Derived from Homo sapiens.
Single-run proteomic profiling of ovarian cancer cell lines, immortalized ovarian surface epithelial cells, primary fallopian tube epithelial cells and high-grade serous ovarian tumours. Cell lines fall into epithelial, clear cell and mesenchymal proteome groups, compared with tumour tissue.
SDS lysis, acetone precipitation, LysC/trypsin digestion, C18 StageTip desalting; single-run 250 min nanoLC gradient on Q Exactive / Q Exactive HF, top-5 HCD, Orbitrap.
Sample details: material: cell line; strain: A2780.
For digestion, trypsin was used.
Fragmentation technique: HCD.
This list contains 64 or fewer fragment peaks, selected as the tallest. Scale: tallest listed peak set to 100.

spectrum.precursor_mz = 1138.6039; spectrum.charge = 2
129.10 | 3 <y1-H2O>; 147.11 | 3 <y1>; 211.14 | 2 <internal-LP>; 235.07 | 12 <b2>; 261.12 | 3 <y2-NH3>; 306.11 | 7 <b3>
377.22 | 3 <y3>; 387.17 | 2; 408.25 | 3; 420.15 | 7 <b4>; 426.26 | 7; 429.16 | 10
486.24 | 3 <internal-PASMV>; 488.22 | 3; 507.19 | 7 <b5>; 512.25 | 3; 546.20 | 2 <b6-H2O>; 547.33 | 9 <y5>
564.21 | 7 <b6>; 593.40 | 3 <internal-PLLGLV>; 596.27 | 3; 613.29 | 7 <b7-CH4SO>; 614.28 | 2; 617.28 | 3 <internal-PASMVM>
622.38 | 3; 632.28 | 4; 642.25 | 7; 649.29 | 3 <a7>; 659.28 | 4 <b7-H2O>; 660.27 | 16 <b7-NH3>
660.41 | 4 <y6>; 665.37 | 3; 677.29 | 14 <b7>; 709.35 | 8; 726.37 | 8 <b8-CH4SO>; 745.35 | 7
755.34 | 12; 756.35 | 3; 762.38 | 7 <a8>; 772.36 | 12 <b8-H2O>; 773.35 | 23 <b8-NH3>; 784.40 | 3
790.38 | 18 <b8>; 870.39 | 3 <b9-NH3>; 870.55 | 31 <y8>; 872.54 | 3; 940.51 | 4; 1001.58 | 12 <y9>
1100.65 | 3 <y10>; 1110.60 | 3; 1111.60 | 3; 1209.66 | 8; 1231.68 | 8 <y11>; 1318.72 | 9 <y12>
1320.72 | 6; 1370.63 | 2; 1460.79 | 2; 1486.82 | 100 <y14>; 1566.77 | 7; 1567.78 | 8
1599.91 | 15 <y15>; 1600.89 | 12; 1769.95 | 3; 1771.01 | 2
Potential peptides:
#1 M[Oxidation]SANSGLLPASMVMPLLGLVMK, 99%
Modified residues: oxidation on M1
Molecular formula: C99H174N24O28S4
Monoisotopic mass: 2275.1812 Da
Precursor mass error: +5.3 ppm
Explained intensity: 71%
Organism: Homo sapiens